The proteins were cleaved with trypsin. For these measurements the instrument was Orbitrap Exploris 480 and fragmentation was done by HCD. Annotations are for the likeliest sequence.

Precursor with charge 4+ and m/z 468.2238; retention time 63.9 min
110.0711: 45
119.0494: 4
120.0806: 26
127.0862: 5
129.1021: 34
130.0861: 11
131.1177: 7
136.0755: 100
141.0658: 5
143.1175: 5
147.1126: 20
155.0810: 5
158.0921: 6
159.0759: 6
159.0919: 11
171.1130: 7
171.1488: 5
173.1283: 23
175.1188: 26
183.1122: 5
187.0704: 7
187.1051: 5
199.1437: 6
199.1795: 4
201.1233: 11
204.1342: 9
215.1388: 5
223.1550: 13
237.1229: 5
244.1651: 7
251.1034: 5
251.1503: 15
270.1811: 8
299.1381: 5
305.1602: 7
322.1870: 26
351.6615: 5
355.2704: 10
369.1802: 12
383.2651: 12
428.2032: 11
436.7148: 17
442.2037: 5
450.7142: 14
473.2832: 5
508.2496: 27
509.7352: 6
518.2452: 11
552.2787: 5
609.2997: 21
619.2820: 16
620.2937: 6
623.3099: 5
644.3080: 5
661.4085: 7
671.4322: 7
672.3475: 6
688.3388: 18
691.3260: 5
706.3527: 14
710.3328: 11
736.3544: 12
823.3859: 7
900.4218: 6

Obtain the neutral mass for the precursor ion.
Neutral mass = 4 × (m/z − 1.00728) = 1868.866 Da.

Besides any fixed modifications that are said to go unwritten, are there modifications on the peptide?
No, none.

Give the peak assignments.
175.12 = y(1) +R; 322.19 = y(2) +F; 508.25 = y(4) +GE; 609.30 = y(5) +T; 706.35 = y(6) +P; 251.15 = b(2) +HI; 127.09 = b(3)^3+ +K; 369.18 = b(6)^2+ +END; 900.42 = b(7) +Y; 450.71 = b(7)^2+; 710.33 = b(12)^2+; 158.09 = y(1)-17; 305.16 = y(2)-17; 688.34 = y(6)-18; 442.20 = b(7)-17^2+; 223.16 = a(2); 141.07 = internal TG-18; 159.08 = internal TG; 187.07 = internal GE; 110.07 = imm(H); 120.08 = imm(F); 136.08 = imm(Y)

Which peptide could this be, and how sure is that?
1) HIKENDYYTPTGEFR, 0.99

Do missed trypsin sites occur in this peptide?
missed=1; after K3.

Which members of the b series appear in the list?
b2, b3, b6, b7 and b12.